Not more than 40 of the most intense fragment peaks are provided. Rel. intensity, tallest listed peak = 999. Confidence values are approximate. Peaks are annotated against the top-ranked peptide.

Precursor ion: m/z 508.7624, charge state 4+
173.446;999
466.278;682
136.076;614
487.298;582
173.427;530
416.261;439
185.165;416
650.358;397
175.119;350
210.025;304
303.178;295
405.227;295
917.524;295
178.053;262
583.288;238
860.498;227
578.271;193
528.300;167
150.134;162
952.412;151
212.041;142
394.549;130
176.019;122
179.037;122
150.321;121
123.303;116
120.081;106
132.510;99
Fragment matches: 175.119 -> y1 +R; 303.178 -> y2 +Q; 416.261 -> y3 +L; 487.298 -> y4 +A; 650.358 -> y5 +Y; 860.498 -> y7 +PI; 917.524 -> y8 +G; 185.165 -> a2; 405.227 -> HGPI internal; 120.081 -> F immonium; 136.076 -> Y immonium
Match: IVC(cam)TFYGHHGPIYALQR
Match probability: 90%
Modified residues: carbamidomethylation on C3
Molecular formula: C94H138N26O23S
Calculated monoisotopic mass: 2031.0149 Da
Mass error: +2.8 ppm
Matched intensity: 47%
Cleavages seen: 7 of 16
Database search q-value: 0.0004
Protein: Dynein axonemal intermediate chain 2 (Dnai2, A2AC93)
Protein's organism: Mus musculus
Stretches of unproven order: I1-H9, P11-I12

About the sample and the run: Sample organism: Mus musculus. Proteins were proteolysed with trypsin. Fragmentation type: HCD.